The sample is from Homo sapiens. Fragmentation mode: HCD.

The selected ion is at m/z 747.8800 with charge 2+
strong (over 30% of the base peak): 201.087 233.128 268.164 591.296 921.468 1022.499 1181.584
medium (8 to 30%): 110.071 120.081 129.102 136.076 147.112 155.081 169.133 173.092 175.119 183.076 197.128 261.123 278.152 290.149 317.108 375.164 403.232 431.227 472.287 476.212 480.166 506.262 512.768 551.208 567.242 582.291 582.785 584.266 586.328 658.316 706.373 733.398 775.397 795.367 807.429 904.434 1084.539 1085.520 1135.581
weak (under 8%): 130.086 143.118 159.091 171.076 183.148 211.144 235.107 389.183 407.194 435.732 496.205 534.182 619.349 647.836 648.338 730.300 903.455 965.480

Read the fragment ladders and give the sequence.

At charge 2+, a precursor m/z of 747.8800 gives a neutral mass of 1493.745 Da.

The y-ion series, read from the C-terminus, with a start of 19.018 (water plus a proton):
y1 147.112: +128.094 = K
y2 278.152: +131.040 = M
y3 407.194: +129.042 = E
y4 506.262: +99.068 = V
y5 619.349: +113.087 = L/I
y6 706.373: +87.024 = S
y7 807.429: +101.056 = T
y8 921.468: +114.039 = N
y9 1084.539: +163.071 = Y
y10 1181.584: +97.045 = P
End of the y ladder to MH+: 313.17 = a gap, left open

Partial sequence: <313.17>PYNTSLVEMK. Leu and Ile weigh the same, so both are written L.

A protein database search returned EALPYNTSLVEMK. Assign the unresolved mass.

313.17 Da is EAL, whose residues add up to 313.164.
The whole peptide comes to 1493.744 Da, against 1493.745 measured.

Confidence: confident
Assigned peaks: y1-H2O = 129.102, y1-NH3 = 130.086, Y immonium = 136.076, y1 = 147.112, a2 = 173.092, b2-H2O = 183.076, int. LP-CO = 183.148, b2 = 201.087, int. LP = 211.144, y2-NH3 = 261.123, y2 = 278.152, int. PYN = 375.164, y3-H2O = 389.183, y3 = 407.194, int. PYNT = 476.212, y4 = 506.262, y10-H2O++ = 582.291, y10-NH3++ = 582.785, y10++ = 591.296, y5 = 619.349, y11++ = 647.836, y11++ 13C = 648.338, y6 = 706.373, y7 = 807.429, y8-H2O = 903.455, y8-NH3 = 904.434, y8 = 921.468, y9 = 1084.539, y10 = 1181.584